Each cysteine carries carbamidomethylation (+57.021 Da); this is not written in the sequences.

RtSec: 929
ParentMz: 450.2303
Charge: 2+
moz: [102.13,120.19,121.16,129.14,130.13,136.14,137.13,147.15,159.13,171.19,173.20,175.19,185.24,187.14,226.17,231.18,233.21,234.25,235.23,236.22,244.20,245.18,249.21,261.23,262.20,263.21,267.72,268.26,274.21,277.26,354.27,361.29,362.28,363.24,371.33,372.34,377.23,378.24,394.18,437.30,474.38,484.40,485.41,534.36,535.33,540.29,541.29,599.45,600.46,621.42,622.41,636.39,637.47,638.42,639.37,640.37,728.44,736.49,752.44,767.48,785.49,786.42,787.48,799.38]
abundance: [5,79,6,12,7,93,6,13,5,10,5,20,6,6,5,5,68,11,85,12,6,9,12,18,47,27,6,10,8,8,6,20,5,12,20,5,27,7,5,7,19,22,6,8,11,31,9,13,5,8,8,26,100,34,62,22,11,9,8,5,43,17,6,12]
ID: FIVYDDK
Confidence: firm
Could also be: none
Modified residues: none
Chemical formula: C43H62N8O13
Mass error: +2.7 ppm
Intensity explained: 35%
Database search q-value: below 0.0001
Ions assigned: {"147.15": "y1", "262.20": "y2", "377.23": "y3", "540.29": "y4", "639.37": "y5", "752.44": "y6", "261.23": "b2", "129.14": "y1-H2O", "245.18": "y2-NH3", "233.21": "a2", "136.14": "imm. Y", "378.24": "y3 M+1", "541.29": "y4 M+1", "640.37": "y5 M+1"}

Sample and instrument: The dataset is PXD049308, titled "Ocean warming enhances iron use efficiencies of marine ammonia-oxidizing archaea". Material from Nitrosopumilus maritimus SCM1 was analysed. The sample: strain: SCM1; material: whole cells; medium: trace metal clean medium with 1 mM ammonia. Digestion protease: trypsin. Note that the instrument was Orbitrap Fusion. Fragment m/z values are accurate only to about 0.5.